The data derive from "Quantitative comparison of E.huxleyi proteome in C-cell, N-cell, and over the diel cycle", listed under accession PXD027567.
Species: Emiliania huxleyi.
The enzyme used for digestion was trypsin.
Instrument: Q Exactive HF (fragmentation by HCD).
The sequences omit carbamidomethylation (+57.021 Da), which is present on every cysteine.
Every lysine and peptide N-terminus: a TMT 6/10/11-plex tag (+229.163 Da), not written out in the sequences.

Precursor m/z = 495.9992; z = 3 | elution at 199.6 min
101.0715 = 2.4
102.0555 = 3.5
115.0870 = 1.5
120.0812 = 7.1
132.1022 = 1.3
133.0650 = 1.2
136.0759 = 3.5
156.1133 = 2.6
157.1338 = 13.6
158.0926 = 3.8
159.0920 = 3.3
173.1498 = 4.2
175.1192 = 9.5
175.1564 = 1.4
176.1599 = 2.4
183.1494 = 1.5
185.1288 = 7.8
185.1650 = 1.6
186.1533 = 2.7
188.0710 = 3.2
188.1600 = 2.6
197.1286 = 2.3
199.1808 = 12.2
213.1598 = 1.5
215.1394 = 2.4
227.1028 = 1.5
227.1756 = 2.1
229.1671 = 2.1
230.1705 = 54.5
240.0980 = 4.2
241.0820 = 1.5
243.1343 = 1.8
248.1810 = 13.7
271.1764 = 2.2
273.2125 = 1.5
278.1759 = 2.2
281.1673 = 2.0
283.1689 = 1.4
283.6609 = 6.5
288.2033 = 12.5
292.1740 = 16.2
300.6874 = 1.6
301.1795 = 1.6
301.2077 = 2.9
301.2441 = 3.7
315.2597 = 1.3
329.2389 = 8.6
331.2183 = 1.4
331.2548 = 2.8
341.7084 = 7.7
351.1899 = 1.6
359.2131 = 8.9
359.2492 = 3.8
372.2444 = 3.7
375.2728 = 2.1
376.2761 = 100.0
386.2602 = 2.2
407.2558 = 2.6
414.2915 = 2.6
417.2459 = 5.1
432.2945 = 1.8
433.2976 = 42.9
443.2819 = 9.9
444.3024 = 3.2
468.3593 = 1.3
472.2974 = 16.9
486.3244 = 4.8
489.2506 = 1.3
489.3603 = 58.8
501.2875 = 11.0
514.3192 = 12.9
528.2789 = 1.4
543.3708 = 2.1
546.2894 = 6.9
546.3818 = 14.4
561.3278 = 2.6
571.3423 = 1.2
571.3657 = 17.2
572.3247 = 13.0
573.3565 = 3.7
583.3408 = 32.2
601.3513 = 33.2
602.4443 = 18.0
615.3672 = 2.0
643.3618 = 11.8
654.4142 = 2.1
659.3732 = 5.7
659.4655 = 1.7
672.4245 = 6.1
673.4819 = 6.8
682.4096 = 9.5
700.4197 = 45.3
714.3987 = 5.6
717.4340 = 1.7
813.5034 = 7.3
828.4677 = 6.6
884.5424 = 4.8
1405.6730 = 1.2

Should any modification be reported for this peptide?
None.

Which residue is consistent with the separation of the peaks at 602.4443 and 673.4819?
Between the peaks lies a gap of 71.0376, matching alanine (A), for which the residue mass is 71.0371.

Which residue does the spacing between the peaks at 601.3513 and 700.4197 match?
Subtraction gives 99.0684, which matches the residue mass of valine (V) (99.0684).

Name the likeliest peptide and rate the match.
VNASVLALIK
Posterior probability: 99%

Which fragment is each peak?
internal LA-CO (157.1338), internal LA (185.1288), internal VL-CO (185.1650), internal LI-CO (199.1808), internal VL (213.1598), internal LI (227.1756), cleaved tag (230.1705), a1 (301.2441), b1 (329.2389), y1-NH3 (359.2492), y1 (376.2761), b2 (443.2819), a3 (486.3244), y2 (489.3603), b3 (514.3192), a4 (573.3565), b4-H2O (583.3408), b4 (601.3513), y3 (602.4443), a5 (672.4245), y4 (673.4819), b5-H2O (682.4096), b5 (700.4197), b6 (813.5034), b7 (884.5424)